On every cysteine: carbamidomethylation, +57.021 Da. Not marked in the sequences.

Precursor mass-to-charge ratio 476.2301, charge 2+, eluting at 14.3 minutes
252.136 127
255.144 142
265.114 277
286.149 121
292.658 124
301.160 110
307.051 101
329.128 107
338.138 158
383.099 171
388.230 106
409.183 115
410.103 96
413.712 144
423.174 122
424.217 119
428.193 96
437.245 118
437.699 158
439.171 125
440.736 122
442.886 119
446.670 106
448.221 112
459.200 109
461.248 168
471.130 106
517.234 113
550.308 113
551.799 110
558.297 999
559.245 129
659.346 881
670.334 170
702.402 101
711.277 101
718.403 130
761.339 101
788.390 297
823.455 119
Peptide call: YETPAQSR
Match confidence: almost certain, 99%
Chemical formula: C40H62N12O15 | Theoretical neutral mass: 950.4458 Da | Error: -0.1 ppm | Matched intensity: 38% | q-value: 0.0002 | Protein's organism: Caulobacter vibrioides | Order not fixed by the main ion series: A5-R8
Peak assignments: y4 (461.25), y5 (558.30), y6 (659.35), y7 (788.39), a2 (265.11)

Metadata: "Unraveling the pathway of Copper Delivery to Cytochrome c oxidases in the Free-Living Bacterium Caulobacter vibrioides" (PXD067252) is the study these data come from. Organism: Caulobacter vibrioides NA1000. Washed cell pellets lysed by pressure disruption with 0.01% SDS; FASP with DTT/iodoacetamide and overnight trypsin digestion; nanoElute C18 25 cm nano-LC coupled to timsTOF Pro, DDA-PASEF, Mascot search. Experimental condition: strain: NA1000; material: whole cells. Protease used: trypsin. MS instrument: timsTOF Pro.